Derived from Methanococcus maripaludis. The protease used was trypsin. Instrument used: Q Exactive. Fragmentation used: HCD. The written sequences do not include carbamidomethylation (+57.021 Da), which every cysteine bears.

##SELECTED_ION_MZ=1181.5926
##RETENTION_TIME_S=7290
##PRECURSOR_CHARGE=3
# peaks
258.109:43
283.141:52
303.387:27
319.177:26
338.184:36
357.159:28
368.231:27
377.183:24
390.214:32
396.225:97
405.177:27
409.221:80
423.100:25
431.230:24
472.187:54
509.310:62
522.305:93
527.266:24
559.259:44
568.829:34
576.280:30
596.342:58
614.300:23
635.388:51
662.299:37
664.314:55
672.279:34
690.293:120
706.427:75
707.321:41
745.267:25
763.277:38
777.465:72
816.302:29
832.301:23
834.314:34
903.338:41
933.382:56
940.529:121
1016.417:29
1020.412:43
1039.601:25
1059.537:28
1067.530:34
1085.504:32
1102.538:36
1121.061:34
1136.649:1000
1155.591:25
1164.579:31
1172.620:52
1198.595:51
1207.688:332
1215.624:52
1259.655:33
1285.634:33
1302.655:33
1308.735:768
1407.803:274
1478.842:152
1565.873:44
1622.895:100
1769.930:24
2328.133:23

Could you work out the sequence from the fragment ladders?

The 3+ precursor ion, m/z 1181.5926, has neutral mass 3541.756 Da.

Take water plus a proton (19.018) as the start and read the y series from the C-terminus:
y2 338.184: +319.166 = a gap that could be R + Y
y3 409.221: +71.037 = A
y4 522.305: +113.084 = L/I
y5 635.388: +113.083 = L/I
y6 706.427: +71.039 = A
y7 777.465: +71.038 = A
y8 940.529: +163.064 = Y
y9 1039.601: +99.072 = V
y10 1136.649: +97.048 = P
y11 1207.688: +71.039 = A
y12 1308.735: +101.047 = T
y13 1407.803: +99.068 = V
y14 1478.842: +71.039 = A
y15 1565.873: +87.031 = S
y16 1622.895: +57.022 = G
y17 1769.930: +147.035 = M(+15.99)
y? 2328.133: +558.203 = an unassigned stretch
Intact peptide (MH+) less the final y ion: 1214.63 = an unassigned stretch

b series read N-terminus first; origin at a proton (1.007):
b? 258.109: +257.102 = a gap that could be A + W, or C(+57.02) + P, or E + Q
b? 405.177: +147.068 = F
b? 576.280: +171.103 = K(+43.01)
b? 707.321: +131.041 = M
b? 1102.538: +395.217 = an unassigned stretch
b? 1215.624: +113.086 = L/I
b? 1302.655: +87.031 = S

Joining the ladders at b 1302.655 and y 1769.930: 471.19 = an unassigned stretch

Putting the steps together: [gap 257.102]FK[+43.0058]M[gap 395.217]LS[gap 471.19]M[+15.9949]GSAVTAPVYAALLA[gap 319.166]. This is not a full sequence. Read L as L or I.

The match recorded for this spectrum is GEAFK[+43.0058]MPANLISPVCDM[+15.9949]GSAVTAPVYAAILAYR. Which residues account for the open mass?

- GEA: calculated 257.101, observed 257.102
- PANL: calculated 395.217, observed 395.217
- PVC[+57.0215]D: calculated 471.179, observed 471.19
- YR: calculated 319.164, observed 319.166
Total: 3541.741 Da calculated, 3541.756 Da from the precursor.

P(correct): 0.90
Matched peaks: 258.109 -> b3, 283.141 -> internal-PAN, 319.177 -> internal-FK[+43.0058], 338.184 -> y2, 357.159 -> internal-PVC, 377.183 -> a4, 390.214 -> internal-AFK[+43.0058], 396.225 -> internal-PANL, 405.177 -> b4, 409.221 -> y3, 423.100 -> internal-CDM[+15.9949], 431.230 -> internal-APVY, 472.187 -> internal-PVCD, 509.310 -> internal-PANLI, 522.305 -> y4, 559.259 -> b5-NH3, 568.829 -> y10++, 576.280 -> b5, 596.342 -> internal-PANLIS, 635.388 -> y5, 690.293 -> b6-NH3, 706.427 -> y6, 707.321 -> b6, 777.465 -> y7, 940.529 -> y8, 1039.601 -> y9, 1085.504 -> b10-NH3, 1102.538 -> b10, 1121.061 -> y21++, 1136.649 -> y10, 1164.579 -> y22++, 1198.595 -> b11-NH3, 1207.688 -> y11, 1215.624 -> b11, 1285.634 -> b12-NH3, 1302.655 -> b12, 1308.735 -> y12, 1407.803 -> y13, 1478.842 -> y14, 1565.873 -> y15, 1622.895 -> y16, 1769.930 -> y17, 2328.133 -> y22